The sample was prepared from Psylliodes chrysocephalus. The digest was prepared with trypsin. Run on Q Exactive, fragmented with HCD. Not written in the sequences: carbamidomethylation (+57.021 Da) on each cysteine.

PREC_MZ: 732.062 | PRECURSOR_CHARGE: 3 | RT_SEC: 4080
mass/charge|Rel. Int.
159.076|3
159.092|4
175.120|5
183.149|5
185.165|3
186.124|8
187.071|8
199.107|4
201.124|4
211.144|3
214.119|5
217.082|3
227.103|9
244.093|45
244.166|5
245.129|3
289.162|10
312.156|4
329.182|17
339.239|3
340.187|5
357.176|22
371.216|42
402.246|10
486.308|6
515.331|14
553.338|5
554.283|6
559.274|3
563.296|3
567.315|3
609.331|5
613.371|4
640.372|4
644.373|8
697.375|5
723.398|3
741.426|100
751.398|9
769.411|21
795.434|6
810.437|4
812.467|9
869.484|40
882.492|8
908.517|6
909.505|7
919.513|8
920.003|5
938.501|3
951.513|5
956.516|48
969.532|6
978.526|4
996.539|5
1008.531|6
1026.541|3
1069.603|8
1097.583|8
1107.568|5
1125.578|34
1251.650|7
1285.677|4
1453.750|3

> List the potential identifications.
DAGLPIKDVSEISGAPEILGGR (0.99)

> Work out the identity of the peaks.
159.08 [a2]; 175.12 [y1]; 183.15 [LP-CO internal]; 187.07 [b2]; 199.11 [PE-CO internal]; 201.12 [IS internal]; 211.14 [LP internal]; 217.08 [SE internal]; 227.10 [PE internal]; 244.09 [b3]; 289.16 [y3]; 329.18 [a4]; 339.24 [PIK internal]; 340.19 [PEI internal]; 357.18 [b4]; 371.22 [y7(2+)]; 402.25 [y4]; 515.33 [y5]; 553.34 [PIKDV internal]; 554.28 [b11-H2O(2+)]; 563.30 [b11(2+)]; 567.32 [b6]; 640.37 [PIKDVS internal]; 644.37 [y6]; 741.43 [y7]; 795.43 [y8-NH3]; 810.44 [b8]; 812.47 [y8]; 869.48 [y9]; 909.51 [b9]; 919.51 [y18(2+)]; 938.50 [y10-H2O]; 956.52 [y10]; 978.53 [b10-H2O]; 996.54 [b10]; 1069.60 [y11]; 1097.58 [p(2+)]; 1107.57 [b11-H2O]; 1125.58 [b11]; 1285.68 [y13]; 1453.75 [b15]

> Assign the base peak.
The signal at m/z 741.426 corresponds to y7, namely the last 7 residues (PEILGGR), charge 1+.

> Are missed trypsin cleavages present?
1 missed: after K7.

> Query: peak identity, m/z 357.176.
The m/z 357.176 peak is b4, meaning the first 4 residues (DAGL), charge 1+.